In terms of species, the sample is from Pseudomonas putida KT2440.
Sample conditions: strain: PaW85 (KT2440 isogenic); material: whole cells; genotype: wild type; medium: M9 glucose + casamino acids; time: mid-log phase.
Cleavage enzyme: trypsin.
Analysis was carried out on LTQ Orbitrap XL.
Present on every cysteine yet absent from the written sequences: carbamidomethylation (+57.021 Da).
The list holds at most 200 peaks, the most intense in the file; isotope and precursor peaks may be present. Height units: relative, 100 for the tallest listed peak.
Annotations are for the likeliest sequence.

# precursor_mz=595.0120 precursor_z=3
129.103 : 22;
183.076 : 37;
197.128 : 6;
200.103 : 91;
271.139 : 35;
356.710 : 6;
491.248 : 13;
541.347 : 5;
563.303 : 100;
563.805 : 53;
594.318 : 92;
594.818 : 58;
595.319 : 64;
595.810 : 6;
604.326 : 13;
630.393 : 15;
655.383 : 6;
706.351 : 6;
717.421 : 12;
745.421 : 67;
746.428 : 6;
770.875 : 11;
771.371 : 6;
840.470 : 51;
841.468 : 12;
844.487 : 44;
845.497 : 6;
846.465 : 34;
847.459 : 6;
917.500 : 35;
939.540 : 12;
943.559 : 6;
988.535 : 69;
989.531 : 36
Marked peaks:
630.393: y7
745.421: y8
844.487: y9
943.559: y10
541.347: b5
655.383: b6
356.710: b7 2+
840.470: b8
939.540: b9
129.103: y1-H2O
746.428: y8 13C
841.468: b8 13C
845.497: y9 13C
Proposed peptide: LRSALNGQVVDGGAGLKK - probable, 90%
Mods: none | Error: +1.7 ppm | Cleavages seen: 7 of 17 | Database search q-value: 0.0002 | From protein: DNA-directed RNA polymerase subunit beta (rpoB, Q88QP2) | Species: Pseudomonas putida | Observed mass: 1782.014 Da | Order not fixed by the main ion series: L1-L5, G12-K18
Probable co-eluting peptide: AQAAEIIEQSK/2 at m/z 594.32, with b2 200.103, b3 271.139, y4 491.248, y8 917.500, y9 988.535